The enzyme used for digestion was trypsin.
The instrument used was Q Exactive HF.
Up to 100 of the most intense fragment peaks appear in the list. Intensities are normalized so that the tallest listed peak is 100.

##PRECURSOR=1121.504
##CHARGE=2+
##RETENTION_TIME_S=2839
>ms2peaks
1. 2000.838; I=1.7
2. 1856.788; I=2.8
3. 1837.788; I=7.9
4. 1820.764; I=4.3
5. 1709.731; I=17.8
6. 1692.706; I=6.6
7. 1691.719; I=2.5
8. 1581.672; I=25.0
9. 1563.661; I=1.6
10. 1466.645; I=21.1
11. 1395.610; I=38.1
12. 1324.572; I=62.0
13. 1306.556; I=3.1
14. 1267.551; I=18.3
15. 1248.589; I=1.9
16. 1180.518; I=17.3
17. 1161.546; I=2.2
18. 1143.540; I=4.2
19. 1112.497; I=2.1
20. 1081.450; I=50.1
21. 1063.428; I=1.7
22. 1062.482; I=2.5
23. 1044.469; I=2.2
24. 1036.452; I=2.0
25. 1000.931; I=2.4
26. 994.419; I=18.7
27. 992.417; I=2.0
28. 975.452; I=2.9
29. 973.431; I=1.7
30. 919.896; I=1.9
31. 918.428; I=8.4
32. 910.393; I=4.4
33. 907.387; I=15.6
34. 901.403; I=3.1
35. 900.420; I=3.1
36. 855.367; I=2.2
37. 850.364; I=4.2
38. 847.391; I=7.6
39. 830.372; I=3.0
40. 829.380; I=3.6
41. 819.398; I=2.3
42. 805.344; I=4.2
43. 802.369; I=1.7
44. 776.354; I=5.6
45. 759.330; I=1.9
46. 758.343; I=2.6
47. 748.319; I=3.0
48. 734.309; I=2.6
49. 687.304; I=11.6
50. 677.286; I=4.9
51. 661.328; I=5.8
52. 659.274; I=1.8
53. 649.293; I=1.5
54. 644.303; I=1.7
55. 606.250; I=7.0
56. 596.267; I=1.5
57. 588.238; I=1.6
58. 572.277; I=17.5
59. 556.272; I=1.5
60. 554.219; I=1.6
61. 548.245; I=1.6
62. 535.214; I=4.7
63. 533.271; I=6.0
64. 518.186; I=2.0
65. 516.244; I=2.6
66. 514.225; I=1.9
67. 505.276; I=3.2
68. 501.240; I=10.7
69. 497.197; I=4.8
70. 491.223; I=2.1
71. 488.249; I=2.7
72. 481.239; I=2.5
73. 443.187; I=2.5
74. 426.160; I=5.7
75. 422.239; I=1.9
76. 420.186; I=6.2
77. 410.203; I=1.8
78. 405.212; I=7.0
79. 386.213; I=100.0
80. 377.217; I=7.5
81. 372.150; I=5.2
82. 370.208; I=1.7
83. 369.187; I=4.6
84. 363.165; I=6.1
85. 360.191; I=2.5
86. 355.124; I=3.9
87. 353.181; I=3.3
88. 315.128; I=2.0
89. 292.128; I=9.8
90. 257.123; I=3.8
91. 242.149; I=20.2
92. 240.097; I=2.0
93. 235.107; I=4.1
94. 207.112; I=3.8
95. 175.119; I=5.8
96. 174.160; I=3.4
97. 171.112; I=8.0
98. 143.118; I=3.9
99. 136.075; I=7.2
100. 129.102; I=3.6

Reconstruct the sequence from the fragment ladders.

The precursor sits at m/z 1121.504 with charge 2+, so the neutral mass is 2240.993 Da.

From the C-terminus, the y series, with water plus one proton (19.018) as its origin:
y1 175.119: +156.101 = R
y3 386.213: +211.094 = a gap that could be N + P
y4 501.240: +115.027 = D
y5 572.277: +71.037 = A
y6 687.304: +115.027 = D
y7 850.364: +163.060 = Y
y8 907.387: +57.023 = G
y9 994.419: +87.032 = S
y10 1081.450: +87.031 = S
y11 1180.518: +99.068 = V
y12 1267.551: +87.033 = S
y13 1324.572: +57.021 = G
y14 1395.610: +71.038 = A
y15 1466.645: +71.035 = A
y16 1581.672: +115.027 = D
y17 1709.731: +128.059 = Q
y18 1837.788: +128.057 = Q
y19 2000.838: +163.050 = Y
Last y ion to whole peptide (MH+): 241.16 = a gap that could be K + L/I

Take a proton (1.007) as the start and read the b series from the N-terminus:
b2 171.112: +170.105 = a gap that could be A + V, or G + L/I
b3 242.149: +71.037 = A
b4 405.212: +163.063 = Y
b5 533.271: +128.059 = Q
b6 661.328: +128.057 = Q
b7 776.354: +115.026 = D
b8 847.391: +71.037 = A
b9 918.428: +71.037 = A
b10 975.452: +57.024 = G
b11 1062.482: +87.030 = S
b12 1161.546: +99.064 = V
b13 1248.589: +87.043 = S
b? 1856.788: +608.199 = a gap that this step does not resolve
Delta mass, final b ion to full peptide (MH+ minus water): 367.20 = a gap that this step does not resolve

Together the steps give [170.105]AYQQDAAGSVSSGYDAD[211.094]R, with each open stretch written as its mass.

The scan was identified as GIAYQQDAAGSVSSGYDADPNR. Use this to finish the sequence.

170.105 = GI (calculated 170.106)
211.094 = PN (calculated 211.096)
Its calculated mass is 2240.993 Da, and the precursor gives 2240.993.

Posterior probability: 99%
Matched peaks: 175.119: y1; 386.213: y3; 501.240: y4; 572.277: y5; 687.304: y6; 850.364: y7; 907.387: y8; 994.419: y9; 1081.450: y10; 1180.518: y11; 1267.551: y12; 1324.572: y13; 1395.610: y14; 1466.645: y15; 1581.672: y16; 1709.731: y17; 855.367: y17++; 1837.788: y18; 2000.838: y19; 1000.931: y19++; 1036.452: y20++; 171.112: b2; 242.149: b3; 405.212: b4; 533.271: b5; 661.328: b6; 776.354: b7; 847.391: b8; 918.428: b9; 975.452: b10; 1062.482: b11; 1161.546: b12; 1248.589: b13; 1856.788: b19; 369.187: y3-NH3; 1306.556: y13-H2O; 1563.661: y16-H2O; 1691.719: y17-H2O; 1692.706: y17-NH3; 1820.764: y18-NH3; 910.393: y18-H2O++; 992.417: y19-NH3++; 516.244: b5-NH3; 644.303: b6-NH3; 758.343: b7-H2O; 759.330: b7-NH3; 829.380: b8-H2O; 830.372: b8-NH3; 900.420: b9-H2O; 901.403: b9-NH3; 1044.469: b11-H2O; 1143.540: b12-H2O; 143.118: a2; 377.217: a4; 505.276: a5; 819.398: a8; 1112.497: parent-H2O++; 207.112: internal-AY-CO; 235.107: internal-AY; 257.123: internal-QQ; 292.128: internal-YQ; 315.128: internal-QDA; 363.165: internal-AYQ; 372.150: internal-QQD; 420.186: internal-YQQ; 443.187: internal-QQDA; 491.223: internal-AYQQ; 535.214: internal-YQQD; 136.075: imm(Y)